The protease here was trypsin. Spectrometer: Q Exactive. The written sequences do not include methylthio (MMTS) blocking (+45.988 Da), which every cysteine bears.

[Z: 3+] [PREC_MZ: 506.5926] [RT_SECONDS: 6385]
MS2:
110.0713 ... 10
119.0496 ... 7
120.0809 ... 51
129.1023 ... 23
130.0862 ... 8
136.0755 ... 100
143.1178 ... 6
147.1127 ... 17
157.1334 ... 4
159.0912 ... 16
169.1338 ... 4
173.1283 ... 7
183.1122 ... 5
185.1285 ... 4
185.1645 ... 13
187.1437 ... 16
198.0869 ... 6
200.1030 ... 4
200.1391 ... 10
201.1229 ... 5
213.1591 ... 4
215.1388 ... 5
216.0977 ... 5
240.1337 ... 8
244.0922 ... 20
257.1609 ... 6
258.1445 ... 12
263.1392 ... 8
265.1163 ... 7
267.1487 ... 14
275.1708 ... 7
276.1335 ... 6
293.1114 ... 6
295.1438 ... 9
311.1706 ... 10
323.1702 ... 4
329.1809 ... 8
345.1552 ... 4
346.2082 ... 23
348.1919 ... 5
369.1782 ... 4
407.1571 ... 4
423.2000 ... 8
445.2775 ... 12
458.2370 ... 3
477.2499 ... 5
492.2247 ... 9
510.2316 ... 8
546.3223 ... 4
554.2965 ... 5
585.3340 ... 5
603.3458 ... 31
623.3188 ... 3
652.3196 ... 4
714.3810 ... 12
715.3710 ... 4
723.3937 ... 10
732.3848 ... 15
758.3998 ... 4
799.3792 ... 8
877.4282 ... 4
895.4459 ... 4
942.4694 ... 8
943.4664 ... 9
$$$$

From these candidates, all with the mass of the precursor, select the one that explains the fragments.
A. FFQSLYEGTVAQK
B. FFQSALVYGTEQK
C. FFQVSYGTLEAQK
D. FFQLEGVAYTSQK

Pick A, FFQSLYEGTVAQK. The b and y ion matches total 12 for A, 5 for B, 5 for C and 4 for D.

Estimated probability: 0.99
What each peak is: 147.1127 is y1, 275.1708 is y2, 346.2082 is y3, 445.2775 is y4, 546.3223 is y5, 603.3458 is y6, 732.3848 is y7, 895.4459 is y8, 295.1438 is b2, 423.2000 is b3, 510.2316 is b4, 623.3188 is b5, 129.1023 is y1-H2O, 130.0862 is y1-NH3, 257.1609 is y2-H2O, 258.1445 is y2-NH3, 329.1809 is y3-NH3, 585.3340 is y6-H2O, 714.3810 is y7-H2O, 715.3710 is y7-NH3, 877.4282 is y8-H2O, 492.2247 is b4-H2O, 267.1487 is a2, 173.1283 is int. SL-CO, 183.1122 is int. SL-H2O, 198.0869 is int. QS-H2O, 200.1030 is int. AQ, 201.1229 is int. SL, 216.0977 is int. QS, 265.1163 is int. YE-CO, 276.1335 is int. FQ, 293.1114 is int. YE, 120.0809 is imm F, 136.0755 is imm Y